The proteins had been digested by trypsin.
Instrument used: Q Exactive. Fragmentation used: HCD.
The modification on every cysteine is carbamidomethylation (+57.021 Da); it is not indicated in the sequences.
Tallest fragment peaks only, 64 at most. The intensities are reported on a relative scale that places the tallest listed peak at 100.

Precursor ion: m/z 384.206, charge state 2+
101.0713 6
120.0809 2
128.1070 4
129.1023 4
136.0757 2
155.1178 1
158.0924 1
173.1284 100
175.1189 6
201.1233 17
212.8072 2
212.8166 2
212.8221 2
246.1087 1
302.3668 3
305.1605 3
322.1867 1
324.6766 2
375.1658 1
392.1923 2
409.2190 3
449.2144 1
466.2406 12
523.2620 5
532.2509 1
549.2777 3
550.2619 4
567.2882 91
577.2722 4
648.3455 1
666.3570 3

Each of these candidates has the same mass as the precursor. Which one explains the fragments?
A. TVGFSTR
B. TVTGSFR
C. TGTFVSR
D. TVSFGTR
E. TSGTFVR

Option B.

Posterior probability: 99%
Identified fragments: [(175.1189, "y1"), (322.1867, "y2"), (409.2190, "y3"), (466.2406, "y4"), (567.2882, "y5"), (666.3570, "y6"), (201.1233, "b2"), (158.0924, "y1-NH3"), (305.1605, "y2-NH3"), (392.1923, "y3-NH3"), (449.2144, "y4-NH3"), (549.2777, "y5-H2O"), (550.2619, "y5-NH3"), (648.3455, "y6-H2O"), (324.6766, "y6-H2O 2+"), (173.1284, "a2"), (246.1087, "int(TGS)"), (120.0809, "immonium F")]